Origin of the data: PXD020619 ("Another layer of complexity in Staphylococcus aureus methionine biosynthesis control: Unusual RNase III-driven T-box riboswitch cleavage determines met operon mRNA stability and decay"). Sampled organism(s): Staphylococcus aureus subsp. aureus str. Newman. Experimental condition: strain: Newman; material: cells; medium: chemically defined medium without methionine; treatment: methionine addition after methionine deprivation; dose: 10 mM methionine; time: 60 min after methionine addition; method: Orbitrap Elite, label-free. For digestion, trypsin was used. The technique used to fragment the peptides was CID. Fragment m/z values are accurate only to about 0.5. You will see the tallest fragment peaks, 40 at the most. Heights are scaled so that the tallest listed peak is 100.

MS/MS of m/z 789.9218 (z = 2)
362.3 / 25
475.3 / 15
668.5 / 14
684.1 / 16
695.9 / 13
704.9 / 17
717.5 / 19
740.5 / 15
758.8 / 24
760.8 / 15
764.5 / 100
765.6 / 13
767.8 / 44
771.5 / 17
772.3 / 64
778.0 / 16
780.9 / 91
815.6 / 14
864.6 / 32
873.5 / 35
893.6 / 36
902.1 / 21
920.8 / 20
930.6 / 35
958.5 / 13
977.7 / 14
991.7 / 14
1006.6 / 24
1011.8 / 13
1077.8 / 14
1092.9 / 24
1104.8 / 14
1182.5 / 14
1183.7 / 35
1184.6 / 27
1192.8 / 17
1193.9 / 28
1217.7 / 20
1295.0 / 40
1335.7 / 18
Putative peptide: [Carbamidomethyl]-LNTTDIFEILSQK
Certainty: medium, 80%
Other contenders: anything else - very low, 20%
Fragment ions:
362.3  y3
475.3  y4
717.5  y6
864.6  y7
977.7  y8
1092.9  y9
1193.9  y10
1295.0  y11
704.9  y12++
991.7  b8
1104.8  b9
1217.7  b10
780.9  precursor-H2O++